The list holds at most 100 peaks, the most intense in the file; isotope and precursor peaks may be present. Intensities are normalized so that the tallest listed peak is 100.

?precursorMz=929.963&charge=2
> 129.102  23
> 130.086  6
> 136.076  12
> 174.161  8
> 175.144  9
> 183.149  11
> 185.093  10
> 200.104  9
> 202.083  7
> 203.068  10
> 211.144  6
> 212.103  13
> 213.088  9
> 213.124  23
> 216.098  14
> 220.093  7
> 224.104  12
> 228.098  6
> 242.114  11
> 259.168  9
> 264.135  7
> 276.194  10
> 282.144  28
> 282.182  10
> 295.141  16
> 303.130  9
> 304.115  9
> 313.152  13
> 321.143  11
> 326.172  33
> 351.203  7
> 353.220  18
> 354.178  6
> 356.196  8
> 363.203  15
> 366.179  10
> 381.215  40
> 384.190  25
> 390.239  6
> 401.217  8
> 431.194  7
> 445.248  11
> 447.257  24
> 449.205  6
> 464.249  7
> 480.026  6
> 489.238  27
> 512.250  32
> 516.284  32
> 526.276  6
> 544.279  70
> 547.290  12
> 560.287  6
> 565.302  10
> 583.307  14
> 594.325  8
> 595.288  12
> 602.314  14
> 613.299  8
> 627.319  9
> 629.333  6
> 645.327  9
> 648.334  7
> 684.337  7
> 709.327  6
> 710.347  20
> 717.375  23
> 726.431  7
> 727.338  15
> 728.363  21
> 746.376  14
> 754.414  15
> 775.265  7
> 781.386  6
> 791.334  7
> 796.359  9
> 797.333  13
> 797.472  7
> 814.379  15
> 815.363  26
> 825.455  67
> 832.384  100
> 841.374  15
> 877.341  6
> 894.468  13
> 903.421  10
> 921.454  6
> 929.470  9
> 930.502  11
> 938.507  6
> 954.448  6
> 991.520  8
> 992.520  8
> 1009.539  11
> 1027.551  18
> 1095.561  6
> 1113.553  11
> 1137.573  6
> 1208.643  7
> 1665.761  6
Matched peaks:
m/z 220.093: y2 +NS
m/z 321.143: y3 +T
m/z 449.205: y4 +Q
m/z 832.384: y9
m/z 903.421: y10 +A
m/z 1113.553: y12 +PL
m/z 583.307: b6
m/z 746.376: b7 +Y
m/z 1027.551: b10 +PLA
m/z 202.083: y2-18
m/z 203.068: y2-17
m/z 303.130: y3-18
m/z 304.115: y3-17
m/z 431.194: y4-18
m/z 814.379: y9-18
m/z 815.363: y9-17
m/z 1095.561: y12-18
m/z 185.093: b2-18
m/z 282.144: b3-18
m/z 565.302: b6-18
m/z 728.363: b7-18
m/z 938.507: b9-18
m/z 1009.539: b10-18
m/z 921.454: parent-17(2+)
m/z 216.098: internal-GSA
m/z 224.104: internal-PGS-18
m/z 242.114: internal-PGS
m/z 282.182: internal-PLA
m/z 313.152: internal-APGS
m/z 381.215: internal-PPSV
m/z 384.190: internal-PGSAA
m/z 445.248: internal-YPLA
m/z 512.250: internal-PGSAAQ
m/z 544.279: internal-PPSVY
m/z 136.076: Y immonium
Proposed peptide: TTPPSVYPLAPGSAAQTNS
Confidence: 90%
PTMs: none
Matched intensity: 45%
Bond coverage: 7 of 18
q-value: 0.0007
Observed mass: 1857.911 Da
Order not shown by the fragments: T1-V6, P8-L9, P11-A15, N18-S19

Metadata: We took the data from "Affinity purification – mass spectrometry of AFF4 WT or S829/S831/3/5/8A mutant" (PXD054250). The sample derives from Homo sapiens. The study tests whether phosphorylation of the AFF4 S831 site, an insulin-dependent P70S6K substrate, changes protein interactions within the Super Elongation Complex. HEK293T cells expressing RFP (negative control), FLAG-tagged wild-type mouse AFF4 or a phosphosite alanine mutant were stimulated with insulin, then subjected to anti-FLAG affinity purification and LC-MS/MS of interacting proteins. The sample: strain: HEK293T; material: cells; treatment: insulin; dose: 100 nM; time: 30 min; extract: anti-FLAG immunoprecipitation. The digestion used trypsin. Instrument | Orbitrap Fusion Lumos. Processing: isotope clusters collapsed and converted to charge 1; other peaks left as measured.